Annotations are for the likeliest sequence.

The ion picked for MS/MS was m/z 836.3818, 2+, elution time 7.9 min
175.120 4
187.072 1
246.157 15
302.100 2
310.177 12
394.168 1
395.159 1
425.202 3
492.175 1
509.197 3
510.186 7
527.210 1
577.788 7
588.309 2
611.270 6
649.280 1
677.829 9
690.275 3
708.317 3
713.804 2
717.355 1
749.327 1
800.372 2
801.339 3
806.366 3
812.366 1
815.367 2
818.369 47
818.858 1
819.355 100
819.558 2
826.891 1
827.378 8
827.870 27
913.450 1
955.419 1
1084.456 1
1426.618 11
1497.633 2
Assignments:
- 175.120: y1
- 246.157: y2
- 588.309: y6
- 717.355: y7
- 577.788: y11^2
- 677.829: y13^2
- 955.419: b9
- 1084.456: b10
- 649.280: b13^2
- 1426.618: b14
- 713.804: b14^2
- 1497.633: b15
- 749.327: b15^2
- 913.450: y9-NH3
- 827.378: prec-H2O^2
- 827.870: prec-NH3^2
Best candidate: MGEAESHGREAAAEAR (very likely)
Formula: C65H106N24O26S
Intensity explained: 31%
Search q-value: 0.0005
Source protein: Methyl-accepting chemotaxis protein (DVU_3082, Q726M4)
Residues: 263-278
Taxon: Nitratidesulfovibrio vulgaris
Measured neutral mass: 1670.749 Da
Residues whose order the peaks leave open: M1-E3, A4-E5, S6-R9

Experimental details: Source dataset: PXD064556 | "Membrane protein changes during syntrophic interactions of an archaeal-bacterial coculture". Species listed for the study: Nitratidesulfovibrio vulgaris str. Hildenborough and Methanococcus maripaludis S2. Sample details: material: whole cells; medium: CCMA medium, anaerobic, 37 °C; time: stationary phase. Enzyme used for proteolysis: trypsin. Run on Orbitrap Exploris 480, fragmented with HCD.